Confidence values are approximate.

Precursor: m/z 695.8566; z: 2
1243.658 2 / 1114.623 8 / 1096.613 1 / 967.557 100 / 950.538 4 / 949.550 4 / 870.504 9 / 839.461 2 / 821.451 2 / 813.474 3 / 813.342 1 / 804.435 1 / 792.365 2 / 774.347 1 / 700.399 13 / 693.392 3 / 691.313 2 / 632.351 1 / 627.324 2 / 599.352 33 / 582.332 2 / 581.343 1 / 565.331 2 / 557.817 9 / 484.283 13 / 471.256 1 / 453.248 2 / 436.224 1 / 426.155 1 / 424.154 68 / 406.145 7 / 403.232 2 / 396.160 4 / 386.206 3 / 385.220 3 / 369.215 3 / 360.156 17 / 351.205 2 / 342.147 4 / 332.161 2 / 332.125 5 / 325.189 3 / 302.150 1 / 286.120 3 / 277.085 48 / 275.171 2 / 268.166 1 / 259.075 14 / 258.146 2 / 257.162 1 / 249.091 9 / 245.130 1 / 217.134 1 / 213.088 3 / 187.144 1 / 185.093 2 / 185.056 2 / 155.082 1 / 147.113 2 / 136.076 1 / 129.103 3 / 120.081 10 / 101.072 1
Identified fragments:
ion	m/z
y1	147.11
y2	275.17
y3	403.23
y5	599.35
y6	700.40
y8	870.50
y9	967.56
y9^2	484.28
y10	1114.62
y10^2	557.82
y11	1243.66
b2	277.09
b3	424.15
b6	691.31
b7	792.37
y1-H2O	129.10
y2-H2O	257.16
y2-NH3	258.15
y3-H2O	385.22
y3-NH3	386.21
y9-H2O	949.55
y9-NH3	950.54
y10-H2O	1096.61
b2-CH4SO	213.09
b2-H2O	259.08
b3-CH4SO	360.16
b3-H2O	406.15
b7-H2O	774.35
a2	249.09
a3	396.16
PG internal	155.08
FP-CO internal	217.13
FP internal	245.13
PGL internal	268.17
FPG internal	302.15
PVQ internal	325.19
PGLT internal	369.22
PVQQ internal	453.25
PGLTPV internal	565.33
immonium Q	101.07
immonium F	120.08
ID: M[Oxidation]EFPGLTPVQQK
Certainty: confident, 99%
Molecular formula: C62H99N15O19S; Calculated mass: 1389.6962 Da; Precursor error: +1.7 ppm; Matched intensity: 91%; Backbone bonds with an ion: 9 of 11; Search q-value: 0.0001; Source protein: ATP-dependent RNA helicase MSS116, mitochondrial (MSS116, P15424); Organism: Saccharomyces cerevisiae

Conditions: The sample under study is from Saccharomyces cerevisiae. The sample: treatment: anti-FLAG pull-down (bait Xrn1-FLAG); extract: SDS-PAGE in-gel tryptic digest. Digestion enzyme: trypsin. Mass spectrometer Q Exactive, fragmentation HCD.